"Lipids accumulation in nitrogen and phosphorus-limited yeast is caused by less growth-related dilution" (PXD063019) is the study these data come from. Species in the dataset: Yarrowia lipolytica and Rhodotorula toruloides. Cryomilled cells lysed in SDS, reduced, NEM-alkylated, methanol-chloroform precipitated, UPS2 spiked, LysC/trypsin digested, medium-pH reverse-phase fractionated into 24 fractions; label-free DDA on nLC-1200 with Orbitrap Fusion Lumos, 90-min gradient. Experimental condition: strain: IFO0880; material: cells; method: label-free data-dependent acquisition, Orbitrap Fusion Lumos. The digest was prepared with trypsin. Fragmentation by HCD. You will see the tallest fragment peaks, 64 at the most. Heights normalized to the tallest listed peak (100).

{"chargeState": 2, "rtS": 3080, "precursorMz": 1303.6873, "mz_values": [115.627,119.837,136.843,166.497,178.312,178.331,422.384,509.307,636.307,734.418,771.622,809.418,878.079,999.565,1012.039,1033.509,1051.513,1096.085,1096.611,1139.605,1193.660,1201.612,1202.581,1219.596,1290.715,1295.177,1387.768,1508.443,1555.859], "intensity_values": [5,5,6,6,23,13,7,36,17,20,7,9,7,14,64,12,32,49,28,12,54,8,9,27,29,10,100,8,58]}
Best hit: SAVASPAPGANGAPAPPPPPPAPGAPPAPK (90%)
Modifications: none
Molecular formula: C119H184N32O34
Monoisotopic mass: 2605.3653 Da
Cleavages seen: 12 of 29
Precursor neutral mass: 2605.360 Da
Residues whose order the peaks leave open: S1-A4, P6-A7, P8-A10, N11-A13, P14-A15, P20-A22, P23-A25, P26-K30
Explained peaks: 509.307 [y5], 734.418 [y8], 809.418 [b10], 999.565 [y11], 1012.039 [y23(2+)], 1033.509 [b13-H2O], 1051.513 [b13], 1096.085 [y25(2+)], 1096.611 [y12], 1139.605 [y26(2+)], 1193.660 [y13], 1202.581 [b15-NH3], 1219.596 [b15], 1290.715 [y14], 1295.177 [precursor-NH3(2+)], 1387.768 [y15], 1555.859 [y17]